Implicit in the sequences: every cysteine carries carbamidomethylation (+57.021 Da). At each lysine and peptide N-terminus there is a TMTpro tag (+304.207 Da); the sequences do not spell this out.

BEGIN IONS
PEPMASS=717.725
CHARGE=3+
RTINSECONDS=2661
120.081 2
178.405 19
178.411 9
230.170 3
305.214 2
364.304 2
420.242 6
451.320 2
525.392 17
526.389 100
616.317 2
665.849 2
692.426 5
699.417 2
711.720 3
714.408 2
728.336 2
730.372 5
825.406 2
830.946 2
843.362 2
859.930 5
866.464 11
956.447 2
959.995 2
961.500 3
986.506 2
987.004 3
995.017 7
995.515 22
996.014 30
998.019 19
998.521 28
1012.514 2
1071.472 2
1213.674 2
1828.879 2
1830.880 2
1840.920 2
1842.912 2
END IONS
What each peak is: 451.320 = y1+, 692.426 = y4+, 1213.674 = y9+, 830.946 = y14++, 866.464 = y15++, 420.242 = b1+, 825.406 = b6+, 711.720 = p-H2O+++, 305.214 = cleaved tag
Possible identities:
#1 DAGYGGISLAVEGPSK, carrying a sodium ion in place of a proton (+21.982 Da) at an undetermined site, possible, 40%
#2 anything else, possible, 60%

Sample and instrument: Organism of origin: Homo sapiens. Proteolytic enzyme: trypsin. Measured on Orbitrap Fusion Lumos (HCD).